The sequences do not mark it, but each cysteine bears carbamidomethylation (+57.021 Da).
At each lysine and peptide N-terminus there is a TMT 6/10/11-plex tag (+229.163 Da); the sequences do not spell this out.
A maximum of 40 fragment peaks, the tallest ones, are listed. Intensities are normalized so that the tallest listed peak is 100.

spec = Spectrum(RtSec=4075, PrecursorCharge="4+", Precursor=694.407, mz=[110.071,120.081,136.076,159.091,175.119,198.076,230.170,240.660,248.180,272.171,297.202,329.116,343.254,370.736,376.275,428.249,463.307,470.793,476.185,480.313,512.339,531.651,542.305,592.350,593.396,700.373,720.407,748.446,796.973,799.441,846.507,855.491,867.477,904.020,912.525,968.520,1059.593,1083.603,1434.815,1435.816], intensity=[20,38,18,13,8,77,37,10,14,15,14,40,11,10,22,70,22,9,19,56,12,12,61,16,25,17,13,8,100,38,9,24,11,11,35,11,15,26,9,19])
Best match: IHLFDIDVPGKITFQESK
ID confidence: almost certain
Chemical formula: C121[13C]12H211N26[15N]3O34
Share of listed intensity explained: 65%
Observed mass: 2773.599 Da
Order taken from the database: G10-I12
Peak identities: 376.275 y1 | 463.307 y2 | 592.350 y3 | 720.407 y4 | 867.477 y5 | 968.520 y6 | 748.446 y9 2+ | 796.973 y10 2+ | 531.651 y10 3+ | 846.507 y11 2+ | 904.020 y12 2+ | 343.254 b1 | 480.313 b2 | 240.660 b2 2+ | 593.396 b3 | 297.202 b3 2+ | 370.736 b4 2+ | 855.491 b5 | 428.249 b5 2+ | 1083.603 b7 | 542.305 b7 2+ | 512.339 internal-PGK | 110.071 H immonium | 120.081 F immonium | 230.170 cleaved tag

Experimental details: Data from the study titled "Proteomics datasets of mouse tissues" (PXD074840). The biological material was derived from Mus musculus. Recorded for this sample: strain: C57BL/6N; sex: male and female mixed in TMT set. The enzyme used for digestion was trypsin. Instrument = Orbitrap Exploris 240; fragmentation = HCD.